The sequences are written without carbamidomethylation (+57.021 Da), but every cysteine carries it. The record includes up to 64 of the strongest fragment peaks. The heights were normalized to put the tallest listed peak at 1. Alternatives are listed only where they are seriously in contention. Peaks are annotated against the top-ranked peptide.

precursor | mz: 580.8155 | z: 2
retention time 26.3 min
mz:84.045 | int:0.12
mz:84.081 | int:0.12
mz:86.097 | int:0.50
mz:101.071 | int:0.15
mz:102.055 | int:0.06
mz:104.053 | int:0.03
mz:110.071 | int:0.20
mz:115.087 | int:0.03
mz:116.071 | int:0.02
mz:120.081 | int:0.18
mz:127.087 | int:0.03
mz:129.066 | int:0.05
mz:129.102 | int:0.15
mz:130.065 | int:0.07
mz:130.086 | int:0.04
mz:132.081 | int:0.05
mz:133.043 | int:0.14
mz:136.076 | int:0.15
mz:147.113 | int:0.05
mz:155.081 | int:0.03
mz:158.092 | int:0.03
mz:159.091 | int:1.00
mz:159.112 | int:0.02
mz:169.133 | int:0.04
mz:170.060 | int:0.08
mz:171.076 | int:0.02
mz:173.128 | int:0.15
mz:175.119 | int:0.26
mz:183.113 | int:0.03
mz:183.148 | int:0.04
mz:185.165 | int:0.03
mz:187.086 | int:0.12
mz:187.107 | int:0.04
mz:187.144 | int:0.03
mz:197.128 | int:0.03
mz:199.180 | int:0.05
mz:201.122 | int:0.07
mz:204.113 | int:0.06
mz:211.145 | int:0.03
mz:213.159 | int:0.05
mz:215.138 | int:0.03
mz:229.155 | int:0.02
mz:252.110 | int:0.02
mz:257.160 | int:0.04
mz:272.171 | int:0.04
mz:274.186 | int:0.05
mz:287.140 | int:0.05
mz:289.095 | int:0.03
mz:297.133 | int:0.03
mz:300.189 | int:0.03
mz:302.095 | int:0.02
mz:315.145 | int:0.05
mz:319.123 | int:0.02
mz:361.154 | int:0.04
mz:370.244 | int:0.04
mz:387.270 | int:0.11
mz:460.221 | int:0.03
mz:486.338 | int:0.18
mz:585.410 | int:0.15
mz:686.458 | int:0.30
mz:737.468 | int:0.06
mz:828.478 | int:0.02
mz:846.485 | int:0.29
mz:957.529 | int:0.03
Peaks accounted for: 86.097: immonium L/I, 101.071: a2, 129.066: b2, 133.043: immonium C(cam), 158.092: y1-NH3, 159.091: immonium W, 173.128: internal TV-CO, 175.119: y1, 183.113: internal TV-H2O, 185.165: internal VL-CO, 201.122: internal TV, 213.159: internal VL, 257.160: y2-NH3, 274.186: y2, 297.133: b3-H2O, 300.189: internal TVV, 315.145: b3, 361.154: internal CTV, 370.244: y3-NH3, 387.270: y3, 460.221: internal CTVV, 486.338: y4, 585.410: y5, 686.458: y6, 828.478: y7-H2O, 846.485: y7
Best hit: GAWCTVVLVR [0.99]
Elemental formula: C52H85N15O13S | Calculated monoisotopic mass: 1159.6172 Da | Error: -0.6 ppm | Intensity explained: 63% | Protein match: Activin receptor type-1-like (ACVRL1, P37023) | Position in protein: 48-57 | Precursor neutral mass: 1159.616 Da | Residues the ladder does not order: G1-A2

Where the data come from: The sample originates from Homo sapiens. Proteolysis: trypsin. Instrument: Q Exactive (fragmentation by HCD).